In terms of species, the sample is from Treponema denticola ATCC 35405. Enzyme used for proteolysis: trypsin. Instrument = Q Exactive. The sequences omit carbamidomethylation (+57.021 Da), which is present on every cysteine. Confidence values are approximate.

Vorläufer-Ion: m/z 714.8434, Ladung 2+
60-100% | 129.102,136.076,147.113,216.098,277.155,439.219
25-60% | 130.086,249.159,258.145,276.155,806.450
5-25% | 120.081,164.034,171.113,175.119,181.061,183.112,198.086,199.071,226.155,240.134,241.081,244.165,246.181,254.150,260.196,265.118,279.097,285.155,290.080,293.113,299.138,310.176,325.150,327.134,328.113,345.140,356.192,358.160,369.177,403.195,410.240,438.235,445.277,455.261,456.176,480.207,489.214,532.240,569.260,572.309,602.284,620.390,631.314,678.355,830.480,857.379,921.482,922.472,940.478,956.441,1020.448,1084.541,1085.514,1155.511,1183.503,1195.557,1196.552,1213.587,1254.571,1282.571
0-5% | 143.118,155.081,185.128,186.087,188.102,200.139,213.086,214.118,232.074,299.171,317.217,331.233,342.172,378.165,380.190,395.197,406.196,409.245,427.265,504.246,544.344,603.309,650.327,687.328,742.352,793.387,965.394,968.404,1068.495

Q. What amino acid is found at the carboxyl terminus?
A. That is lysine (K).

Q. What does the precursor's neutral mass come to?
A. First m/z − 1.00728, then × 2: 1427.672 Da.

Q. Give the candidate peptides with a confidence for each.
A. SQEYDADRFAVK, probability 0.99

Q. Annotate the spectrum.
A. 129.102 = y1-H2O, 136.076 = Imm-Y, 147.113 = y1, 216.098 = b2, 130.086 = y1-NH3, 806.450 = y7, 1084.541 = y9, 1213.587 = y10, 921.482 = y8, 345.140 = b3, 620.390 = y5, 199.071 = b2-NH3, 327.134 = b3-H2O, 328.113 = b3-NH3, 1155.511 = a10, 246.181 = y2, 120.081 = Imm-F, 1196.552 = y10-NH3, 1183.503 = b10, 1254.571 = a11, 198.086 = b2-H2O, 1282.571 = b11, 965.394 = b8, 188.102 = a2, 317.217 = y3

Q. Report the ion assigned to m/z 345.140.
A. m/z 345.140: b3, the first 3 residues (SQE), charge 1+.

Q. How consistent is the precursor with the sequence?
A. Computed m/z 714.8413, giving +2.9 ppm error.

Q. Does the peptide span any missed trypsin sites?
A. 1 found, after R8.